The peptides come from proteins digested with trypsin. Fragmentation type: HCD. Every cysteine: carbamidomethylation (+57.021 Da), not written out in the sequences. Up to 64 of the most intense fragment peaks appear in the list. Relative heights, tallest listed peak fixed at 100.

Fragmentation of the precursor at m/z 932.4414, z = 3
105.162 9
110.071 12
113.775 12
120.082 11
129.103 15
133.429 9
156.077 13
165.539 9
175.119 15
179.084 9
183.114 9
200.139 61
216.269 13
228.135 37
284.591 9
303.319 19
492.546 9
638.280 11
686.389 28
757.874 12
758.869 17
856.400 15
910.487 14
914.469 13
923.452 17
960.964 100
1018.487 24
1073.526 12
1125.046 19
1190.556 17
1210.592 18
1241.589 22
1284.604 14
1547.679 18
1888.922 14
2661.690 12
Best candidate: NLSTMNVDPLYSSYHYSHPTLAER (90%)
Modifications: none; Elemental formula: C123H183N33O40S; Calculated mass: 2794.3021 Da; Share of listed intensity explained: 56%; Observed mass: 2794.302 Da; Stretches of unproven order: N1-L2, S3-T4, N6-V7, P9-Y14, S17-H18, P19-E23
Identified fragments: 110.07 imm H | 175.12 y(1) | 200.14 a(2) | 228.14 b(2) | 686.39 y(6) | 910.49 y(8) | 960.96 y(16) 2+ | 1018.49 y(17) 2+ | 1073.53 y(9) | 1125.05 y(19) 2+ | 1190.56 y(20) 2+ | 1210.59 y(10) | 1284.60 y(22) 2+